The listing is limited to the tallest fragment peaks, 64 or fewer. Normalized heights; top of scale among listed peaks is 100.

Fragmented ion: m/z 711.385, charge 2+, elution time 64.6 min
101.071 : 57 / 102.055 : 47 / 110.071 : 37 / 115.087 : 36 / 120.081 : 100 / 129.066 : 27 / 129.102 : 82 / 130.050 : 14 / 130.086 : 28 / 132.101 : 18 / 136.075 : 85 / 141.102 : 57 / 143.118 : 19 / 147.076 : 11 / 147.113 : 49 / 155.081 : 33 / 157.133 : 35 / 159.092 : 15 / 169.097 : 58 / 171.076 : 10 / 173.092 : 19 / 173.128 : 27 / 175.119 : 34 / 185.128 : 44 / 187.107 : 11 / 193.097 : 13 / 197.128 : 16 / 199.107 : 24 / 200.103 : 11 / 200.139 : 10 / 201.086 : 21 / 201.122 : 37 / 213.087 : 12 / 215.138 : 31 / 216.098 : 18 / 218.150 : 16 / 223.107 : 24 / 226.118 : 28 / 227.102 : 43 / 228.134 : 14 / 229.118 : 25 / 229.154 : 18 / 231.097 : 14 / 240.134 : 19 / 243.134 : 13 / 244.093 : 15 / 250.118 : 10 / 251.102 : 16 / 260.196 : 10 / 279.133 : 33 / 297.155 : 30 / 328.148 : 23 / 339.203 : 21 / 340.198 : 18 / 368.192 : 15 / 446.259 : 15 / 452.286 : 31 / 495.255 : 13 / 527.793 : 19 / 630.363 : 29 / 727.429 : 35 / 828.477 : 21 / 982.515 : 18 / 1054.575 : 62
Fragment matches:
ion	m/z
y1 +K	147.113
y4 +EAV	446.259
y7 +PAI	727.429
y8 +T	828.477
y10 +PE	1054.575
y10²⁺	527.793
b2 +AG	129.066
b3 +A	200.103
b4 +P	297.155
b5 +A	368.192
y1-H2O	129.102
y1-NH3	130.086
y2-NH3	229.154
a2	101.071
a5	340.198
internal-GAP	226.118
internal-APA	240.134
internal-PET	328.148
immonium E	102.055
Proposed sequence: AGAPAPETPAIEAVK (probable, 95%)
Backbone bonds with an ion: 8 of 14
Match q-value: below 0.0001
Protein: Protein phosphatase 1B (ppm1ba, Q68FN4)
Measured neutral mass: 1420.755 Da
Residues the ladder does not order: A1-G2, P6-E7, P9-I11, E12-V14

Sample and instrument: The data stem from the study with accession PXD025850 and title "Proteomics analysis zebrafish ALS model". The sample derives from Danio rerio. Experimental condition: material: whole larvae; time: 6 days post fertilization. Digest: trypsin. Instrument | Q Exactive.